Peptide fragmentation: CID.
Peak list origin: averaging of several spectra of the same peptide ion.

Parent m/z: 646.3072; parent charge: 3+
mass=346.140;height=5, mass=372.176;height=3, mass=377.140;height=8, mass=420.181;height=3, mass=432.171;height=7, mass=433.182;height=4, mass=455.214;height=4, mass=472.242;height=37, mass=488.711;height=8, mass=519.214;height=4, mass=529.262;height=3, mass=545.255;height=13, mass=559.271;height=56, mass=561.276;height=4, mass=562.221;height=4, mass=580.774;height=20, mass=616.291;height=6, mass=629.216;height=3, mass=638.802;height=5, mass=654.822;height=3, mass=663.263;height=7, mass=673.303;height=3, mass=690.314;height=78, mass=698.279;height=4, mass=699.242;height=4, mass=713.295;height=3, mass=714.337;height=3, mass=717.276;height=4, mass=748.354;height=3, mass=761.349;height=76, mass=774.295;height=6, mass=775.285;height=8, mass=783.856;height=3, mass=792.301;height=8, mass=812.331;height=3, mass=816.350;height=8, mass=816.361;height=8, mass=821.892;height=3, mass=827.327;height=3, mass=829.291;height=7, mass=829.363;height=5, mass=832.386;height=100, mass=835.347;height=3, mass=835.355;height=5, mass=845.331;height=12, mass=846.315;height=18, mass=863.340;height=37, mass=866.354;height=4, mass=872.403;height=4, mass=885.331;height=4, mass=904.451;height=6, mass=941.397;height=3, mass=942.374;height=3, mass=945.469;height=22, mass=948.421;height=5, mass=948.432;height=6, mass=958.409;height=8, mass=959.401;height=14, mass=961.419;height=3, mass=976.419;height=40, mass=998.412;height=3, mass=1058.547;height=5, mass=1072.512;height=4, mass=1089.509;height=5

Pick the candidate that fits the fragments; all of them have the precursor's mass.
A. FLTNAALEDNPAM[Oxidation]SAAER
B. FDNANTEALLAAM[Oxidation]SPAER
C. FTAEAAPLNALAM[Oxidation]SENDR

Chosen: B (FDNANTEALLAAM[Oxidation]SPAER). Per candidate, the matched b and y ions number 1 for A, 9 for B and 0 for C.

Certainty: secure
Fragment annotation:
b3	377.140
y4-NH3	455.214
y4	472.242
y10-NH3^2	529.262
y5	559.271
b5	562.221
b6	663.263
b7-H2O	774.295
b7-NH3	775.285
b7	792.301
a8	835.347
b8-H2O	845.331
b8-NH3	846.315
b8	863.340
a9	948.432
b9-H2O	958.409
b9-NH3	959.401
b9	976.419
b10	1089.509